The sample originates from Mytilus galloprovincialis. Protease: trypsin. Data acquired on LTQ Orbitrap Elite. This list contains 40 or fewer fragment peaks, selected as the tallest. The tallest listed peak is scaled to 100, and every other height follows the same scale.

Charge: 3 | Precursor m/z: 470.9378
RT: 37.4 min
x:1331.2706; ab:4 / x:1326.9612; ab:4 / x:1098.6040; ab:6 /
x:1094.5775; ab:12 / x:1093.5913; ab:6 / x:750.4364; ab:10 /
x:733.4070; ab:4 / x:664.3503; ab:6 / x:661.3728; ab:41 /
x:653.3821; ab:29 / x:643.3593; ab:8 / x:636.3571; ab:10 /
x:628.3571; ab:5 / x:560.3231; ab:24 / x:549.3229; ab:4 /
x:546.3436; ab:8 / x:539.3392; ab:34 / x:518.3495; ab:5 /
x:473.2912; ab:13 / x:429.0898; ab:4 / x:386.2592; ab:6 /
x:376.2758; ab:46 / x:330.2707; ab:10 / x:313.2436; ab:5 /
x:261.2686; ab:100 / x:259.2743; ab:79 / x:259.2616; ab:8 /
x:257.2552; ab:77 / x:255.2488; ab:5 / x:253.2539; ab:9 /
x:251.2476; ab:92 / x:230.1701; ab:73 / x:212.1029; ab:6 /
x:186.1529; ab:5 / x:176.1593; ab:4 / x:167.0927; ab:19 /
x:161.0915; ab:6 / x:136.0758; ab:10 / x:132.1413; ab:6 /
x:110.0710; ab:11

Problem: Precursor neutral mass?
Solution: 1409.792 Da, the result of (m/z minus 1.00728) times 3.

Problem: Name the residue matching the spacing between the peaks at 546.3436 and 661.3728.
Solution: The residue matching the gap of 115.0292 is aspartate (D), residue mass 115.0269.

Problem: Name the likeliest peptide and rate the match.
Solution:
#1 TSK[+229.1629]DPNYK[+229.1629] 0.99

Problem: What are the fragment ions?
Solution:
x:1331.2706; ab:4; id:? / x:1326.9612; ab:4; id:? / x:1098.6040; ab:6; id:? /
x:1094.5775; ab:12; id:? / x:1093.5913; ab:6; id:? / x:750.4364; ab:10; id:y4 /
x:733.4070; ab:4; id:y4-NH3 / x:664.3503; ab:6; id:? / x:661.3728; ab:41; id:b4 /
x:653.3821; ab:29; id:y3 / x:643.3593; ab:8; id:b4-H2O / x:636.3571; ab:10; id:y3-NH3 /
x:628.3571; ab:5; id:? / x:560.3231; ab:24; id:internal SK[+229.1629]D / x:549.3229; ab:4; id:? /
x:546.3436; ab:8; id:b3 / x:539.3392; ab:34; id:y2 / x:518.3495; ab:5; id:a3 /
x:473.2912; ab:13; id:? / x:429.0898; ab:4; id:? / x:386.2592; ab:6; id:? /
x:376.2758; ab:46; id:y1 / x:330.2707; ab:10; id:? / x:313.2436; ab:5; id:? /
x:261.2686; ab:100; id:? / x:259.2743; ab:79; id:? / x:259.2616; ab:8; id:? /
x:257.2552; ab:77; id:? / x:255.2488; ab:5; id:? / x:253.2539; ab:9; id:? /
x:251.2476; ab:92; id:? / x:230.1701; ab:73; id:tag ion / x:212.1029; ab:6; id:? /
x:186.1529; ab:5; id:? / x:176.1593; ab:4; id:? / x:167.0927; ab:19; id:? /
x:161.0915; ab:6; id:a2 / x:136.0758; ab:10; id:immonium Y / x:132.1413; ab:6; id:? /
x:110.0710; ab:11; id:?

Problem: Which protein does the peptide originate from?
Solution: Uncharacterized protein (MGAL_10B091550, A0A8B6EZJ4), residues 259 to 266; it is shared, with other genes numbering 1.

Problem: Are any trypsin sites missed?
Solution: Missed cleavages: 1; C-terminal to K3.

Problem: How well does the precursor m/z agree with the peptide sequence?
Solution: The calculated value is m/z 470.9380, and the resulting error is -0.3 ppm.

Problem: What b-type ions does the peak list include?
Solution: b3 and b4.